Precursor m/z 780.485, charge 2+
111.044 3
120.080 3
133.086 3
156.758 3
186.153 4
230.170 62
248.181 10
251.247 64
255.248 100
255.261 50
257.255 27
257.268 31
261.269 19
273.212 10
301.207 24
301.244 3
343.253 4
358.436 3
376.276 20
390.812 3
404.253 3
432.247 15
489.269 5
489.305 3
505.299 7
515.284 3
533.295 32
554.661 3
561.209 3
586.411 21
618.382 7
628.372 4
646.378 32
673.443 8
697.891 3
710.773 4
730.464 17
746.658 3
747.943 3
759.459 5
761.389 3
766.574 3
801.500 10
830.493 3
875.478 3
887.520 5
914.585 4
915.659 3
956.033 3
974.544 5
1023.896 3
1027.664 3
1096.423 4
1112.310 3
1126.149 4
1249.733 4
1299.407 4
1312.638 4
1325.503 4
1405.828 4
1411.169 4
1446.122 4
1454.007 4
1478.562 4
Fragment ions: 376.276 (y1+ +K[TMT6plex]), 586.411 (y3+ +PL), 673.443 (y4+ +S), 730.464 (y5+ +G), 801.500 (y6+ +A), 914.585 (y7+ +I), 1027.664 (y8+ +L), 301.207 (b1+ +[TMT6plex]-A), 432.247 (b2+ +M), 533.295 (b3+ +T), 646.378 (b4+ +L), 759.459 (b5+ +I), 830.493 (b6+ +A), 887.520 (b7+ +G), 974.544 (b8+ +S), 515.284 (b3-H2O+), 628.372 (b4-H2O+), 273.212 (a1+), 404.253 (a2+), 505.299 (a3+), 618.382 (a4+), 230.170 (intact tag)
Peptide: [TMT6plex]-AMTLIAGSPLK[TMT6plex] (very strong)
PTMs: a TMT 6/10/11-plex tag on the N-terminus and a TMT 6/10/11-plex tag on K11; Molecular formula: C65[13C]8H128N14[15N]2O18S; Calculated mass: 1558.9522 Da; Matched intensity: 42%; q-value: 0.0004; Source protein: Cullin-associated and neddylation-dissociated 1 (A0A3Q2GPY2); Position in protein: 635-645; Taxon: Cyprinodon variegatus; Residues whose order the peaks leave open: P9-L10

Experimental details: The sample was taken from Cyprinodon variegatus. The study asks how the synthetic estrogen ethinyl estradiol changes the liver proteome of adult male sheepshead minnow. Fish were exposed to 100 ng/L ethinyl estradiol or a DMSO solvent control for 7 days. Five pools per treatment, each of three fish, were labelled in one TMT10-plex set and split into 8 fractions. Sample conditions: run type: fraction series; material: liver; sex: male; TMT mix: 5 ethinyl estradiol 100 ng/L pools and 5 solvent control (DMSO) pools; time: 7 days exposure. The digesting enzyme was trypsin. Instrument = LTQ Orbitrap Elite.